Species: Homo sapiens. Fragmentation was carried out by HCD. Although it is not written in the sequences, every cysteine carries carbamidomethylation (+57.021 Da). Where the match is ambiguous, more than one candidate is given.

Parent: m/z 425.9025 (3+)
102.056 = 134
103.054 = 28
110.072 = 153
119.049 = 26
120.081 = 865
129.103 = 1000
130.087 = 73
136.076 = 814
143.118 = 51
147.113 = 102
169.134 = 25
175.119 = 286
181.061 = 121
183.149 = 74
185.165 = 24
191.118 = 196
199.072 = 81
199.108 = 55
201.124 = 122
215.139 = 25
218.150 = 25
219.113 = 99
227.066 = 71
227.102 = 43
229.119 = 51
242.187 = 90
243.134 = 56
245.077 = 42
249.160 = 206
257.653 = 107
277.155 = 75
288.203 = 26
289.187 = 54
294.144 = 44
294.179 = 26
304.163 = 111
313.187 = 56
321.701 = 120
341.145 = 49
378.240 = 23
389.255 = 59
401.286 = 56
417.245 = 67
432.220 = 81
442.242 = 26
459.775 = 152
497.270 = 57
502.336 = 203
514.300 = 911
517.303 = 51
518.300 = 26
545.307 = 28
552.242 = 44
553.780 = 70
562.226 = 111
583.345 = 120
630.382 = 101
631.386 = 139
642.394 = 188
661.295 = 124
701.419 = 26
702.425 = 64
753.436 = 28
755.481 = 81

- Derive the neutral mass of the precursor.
  1274.686 Da, found by subtracting 1.00728 from the m/z and multiplying the difference by 3.

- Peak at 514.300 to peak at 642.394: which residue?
  The distance between the peaks is 128.094, which fits the residue mass of lysine (K), 128.095.

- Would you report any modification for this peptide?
  Yes, report deamidation on Q9.

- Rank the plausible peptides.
  EDLYLKPIQ[Deamidated]R, probability 0.99

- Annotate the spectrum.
  514.300 y4+ | 136.076 imm(Y) | 175.119 y1+ | 642.394 y5+ | 459.775 y7++ | 102.056 a1+ | 321.701 y5++ | 304.163 y2+ | 257.653 y4++ | 755.481 y6+ | 227.066 b2-H2O+ | 417.245 y3+ | 497.270 y4-NH3+ | 313.187 y5-NH3++ | 245.077 b2+ | 378.240 y6++